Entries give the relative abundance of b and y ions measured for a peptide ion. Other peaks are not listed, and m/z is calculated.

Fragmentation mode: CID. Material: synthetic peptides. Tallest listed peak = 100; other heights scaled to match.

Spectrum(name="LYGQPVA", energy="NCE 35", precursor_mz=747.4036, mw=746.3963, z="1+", moz=[277.15, 286.18, 334.18, 414.23, 462.23, 471.26, 559.29, 634.32, 658.36], I=[35, 56, 6, 2, 100, 8, 5, 3, 76], ann=["b2", "y3", "b3", "y4", "b4", "y5", "b5", "y6", "b6"])

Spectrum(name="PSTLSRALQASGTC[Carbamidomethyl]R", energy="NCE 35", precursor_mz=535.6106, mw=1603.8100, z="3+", moz=[175.12, 185.09, 286.14, 290.63, 321.68, 326.15, 335.15, 357.20, 390.18, 399.22, 413.74, 436.20, 446.72, 477.77, 482.24, 486.26, 493.22, 513.29, 556.81, 560.29, 580.25, 585.32, 603.80, 635.84, 642.36, 651.29, 660.35, 710.87, 713.39, 715.86, 754.39, 779.35, 826.48, 892.43, 954.54, 1025.57], I=[2, 7, 4, 3, 2, 3, 2, 3, 3, 6, 7, 6, 4, 19, 3, 3, 27, 19, 9, 6, 26, 1, 28, 1, 4, 31, 19, 100, 4, 9, 75, 8, 7, 2, 2, 1], ann=["y1", "b2", "b3", "y5^2", "b6^2", "y6^2", "y2", "b7^2", "y7^2", "b4", "b8^2", "y3", "y8^2", "b9^2", "y9^2", "b5", "y4", "b10^2", "b11^2", "y10^2", "y5", "b12^2", "y11^2", "b13^2", "b6", "y6", "y12^2", "y13^2", "b7", "b14^2", "y14^2", "y7", "b8", "y8", "b9", "b10"])

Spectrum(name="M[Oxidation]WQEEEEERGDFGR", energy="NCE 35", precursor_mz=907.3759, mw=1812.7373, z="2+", moz=[334.12, 379.21, 462.18, 483.23, 494.24, 547.75, 551.26, 591.22, 612.27, 632.25, 660.76, 676.79, 707.36, 720.27, 740.82, 791.81, 820.32, 833.86, 836.40, 849.31, 965.44, 978.35, 1094.49, 1107.39, 1223.53, 1263.49, 1352.57, 1435.54, 1639.63], I=[2, 100, 3, 1, 2, 6, 10, 6, 7, 1, 1, 1, 15, 4, 2, 2, 4, 7, 15, 3, 10, 3, 6, 2, 4, 5, 2, 68, 3], ann=["b2", "y3", "b3", "y8^2", "y4", "y9^2", "y5", "b4", "y10^2", "b9^2", "b10^2", "y11^2", "y6", "b5", "y12^2", "b12^2", "b13^2", "y13^2", "y7", "b6", "y8", "b7", "y9", "b8", "y10", "b9", "y11", "b11", "b13"])

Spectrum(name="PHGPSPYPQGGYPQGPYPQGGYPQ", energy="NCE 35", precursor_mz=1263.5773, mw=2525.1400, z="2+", moz=[736.34, 746.35, 890.91, 961.45, 1003.46, 1006.46, 1018.47, 1031.97, 1060.48, 1063.48, 1075.50, 1142.02, 1190.54, 1191.54, 1238.56, 1288.60, 1335.61, 1451.66, 1463.67, 1508.68, 1520.69, 1565.70, 1780.81, 1790.81], I=[8, 18, 3, 6, 12, 5, 3, 5, 6, 14, 4, 100, 6, 2, 31, 24, 2, 2, 16, 1, 6, 3, 21, 6], ann=["b7", "y7", "b17^2", "b9", "b19^2", "y9", "b10", "b20^2", "b21^2", "y10", "b11", "b22^2", "b23^2", "y11", "b12", "y12", "b13", "y13", "b14", "y14", "b15", "y15", "b17", "y17"])

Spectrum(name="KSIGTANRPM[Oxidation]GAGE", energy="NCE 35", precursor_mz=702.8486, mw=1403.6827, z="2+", moz=[205.08, 216.13, 276.12, 329.22, 386.24, 487.29, 510.23, 536.78, 538.74, 558.32, 565.29, 577.23, 595.29, 600.81, 629.32, 638.80, 672.37, 733.33, 828.47, 847.37, 918.41, 925.52, 1019.46, 1072.56, 1076.48, 1189.56, 1257.64, 1276.59], I=[3, 3, 7, 14, 9, 4, 3, 30, 13, 6, 6, 35, 42, 64, 61, 46, 49, 12, 46, 49, 35, 3, 22, 7, 100, 43, 12, 84], ann=["y2", "b2", "y3", "b3", "b4", "b5", "y10^2", "b10^2", "y11^2", "b6", "b11^2", "y6", "y12^2", "b12^2", "b13^2", "y13^2", "b7", "y7", "b8", "y8", "y9", "b9", "y10", "b10", "y11", "y12", "b13", "y13"])

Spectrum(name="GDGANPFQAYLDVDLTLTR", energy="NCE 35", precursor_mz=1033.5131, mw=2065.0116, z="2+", moz=[389.25, 415.16, 490.30, 512.21, 523.30, 603.38, 659.28, 704.38, 718.41, 777.91, 787.34, 817.48, 826.44, 858.37, 883.46, 918.98, 932.50, 947.49, 1005.00, 1021.44, 1045.59, 1134.52, 1208.65, 1249.55, 1279.69, 1348.62, 1407.75, 1463.64, 1554.82, 1576.73, 1651.87, 1677.78, 1765.91, 1790.86, 1891.91], I=[9, 7, 17, 3, 1, 25, 11, 4, 53, 3, 28, 40, 54, 27, 36, 4, 74, 10, 15, 17, 60, 16, 100, 18, 99, 15, 26, 9, 8, 5, 58, 6, 2, 2, 3], ann=["y3", "b5", "y4", "b6", "y9^2", "y5", "b7", "y12^2", "y6", "y13^2", "b8", "y7", "y14^2", "b9", "y15^2", "y16^2", "y8", "y17^2", "y18^2", "b10", "y9", "b11", "y10", "b12", "y11", "b13", "y12", "b14", "y13", "b15", "y14", "b16", "y15", "b17", "b18"])

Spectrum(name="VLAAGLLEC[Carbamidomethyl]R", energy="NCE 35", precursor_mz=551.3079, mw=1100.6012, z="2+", moz=[175.12, 213.16, 284.20, 335.15, 355.23, 409.71, 412.26, 445.23, 464.19, 501.77, 525.34, 577.28, 638.42, 690.36, 747.38, 767.47, 818.42, 889.46, 927.50, 1002.54], I=[3, 31, 27, 22, 20, 6, 14, 27, 60, 8, 45, 67, 36, 21, 78, 15, 39, 100, 5, 2], ann=["y1", "b2", "b3", "y2", "b4", "y7^2", "b5", "y8^2", "y3", "y9^2", "b6", "y4", "b7", "y5", "y6", "b8", "y7", "y8", "b9", "y9"])